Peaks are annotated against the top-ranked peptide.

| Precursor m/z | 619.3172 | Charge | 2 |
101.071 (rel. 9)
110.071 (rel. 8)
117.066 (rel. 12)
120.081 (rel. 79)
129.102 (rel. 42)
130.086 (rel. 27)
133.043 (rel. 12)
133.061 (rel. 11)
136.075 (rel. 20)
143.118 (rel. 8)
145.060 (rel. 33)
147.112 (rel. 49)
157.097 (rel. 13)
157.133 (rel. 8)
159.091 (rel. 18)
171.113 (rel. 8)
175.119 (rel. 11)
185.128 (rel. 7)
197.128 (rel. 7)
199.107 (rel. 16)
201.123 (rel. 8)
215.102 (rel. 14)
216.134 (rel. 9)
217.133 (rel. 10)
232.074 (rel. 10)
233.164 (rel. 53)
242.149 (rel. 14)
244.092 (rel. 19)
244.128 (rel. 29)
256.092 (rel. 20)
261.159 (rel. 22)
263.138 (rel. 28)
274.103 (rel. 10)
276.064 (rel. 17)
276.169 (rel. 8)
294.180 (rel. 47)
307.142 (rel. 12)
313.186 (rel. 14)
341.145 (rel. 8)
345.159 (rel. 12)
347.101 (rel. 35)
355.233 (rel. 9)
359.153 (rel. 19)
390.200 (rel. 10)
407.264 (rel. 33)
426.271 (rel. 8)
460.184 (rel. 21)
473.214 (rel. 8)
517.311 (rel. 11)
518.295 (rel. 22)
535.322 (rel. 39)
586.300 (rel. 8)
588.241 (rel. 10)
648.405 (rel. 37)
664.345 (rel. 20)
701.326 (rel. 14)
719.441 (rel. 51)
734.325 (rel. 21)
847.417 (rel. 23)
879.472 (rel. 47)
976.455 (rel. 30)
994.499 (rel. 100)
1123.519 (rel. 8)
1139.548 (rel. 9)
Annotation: {"y1 +K": 147.112, "y2 +F": 294.180, "y3 +L": 407.264, "y4 +Q": 535.322, "y5 +I": 648.405, "y6 +A": 719.441, "y7 +C(+57.02)": 879.472, "y8 +D": 994.499, "b2 +SG": 145.060, "b3 +V": 244.128, "b4 +D": 359.153, "y1-18": 129.102, "y1-17": 130.086, "y2-18": 276.169, "y4-18": 517.311, "y4-17": 518.295, "b4-18": 341.145, "a2": 117.066, "a3": 216.134, "int(GV)": 157.097, "int(AI-28)": 157.133, "int(AI)": 185.128, "int(VD)": 215.102, "int(C(+57.02)A)": 232.074, "int(LF-28)": 233.164, "int(IQ)": 242.149, "int(LF)": 261.159, "int(DC(+57.02))": 276.064, "int(AIQ)": 313.186, "int(C(+57.02)AI)": 345.159, "int(DC(+57.02)A)": 347.101, "int(IQL)": 355.233, "int(AIQL)": 426.271, "int(DC(+57.02)AI)": 460.184, "int(C(+57.02)AIQ)": 473.214, "immonium Q": 101.071, "immonium F": 120.081, "immonium C(cam)": 133.043}
Top candidate: SGVDC(+57.02)AIQLFK
Match probability: 99%
Mods: carbamidomethylation on C5 | Formula: C54H88N14O17S | Calculated mass: 1236.6173 Da | Precursor mass error: +2.1 ppm | Share of listed intensity explained: 73% | Cleavages seen: 9 of 10 | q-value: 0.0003 | Neutral mass: 1236.620 Da | Stretches of unproven order: S1-G2

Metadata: Sample organism: Actinia fragacea. Recorded for this sample: material: nematocysts; extract: SDT buffer protein extract, trypsin digest. Enzyme used for proteolysis: trypsin. Instrument = Q Exactive HF.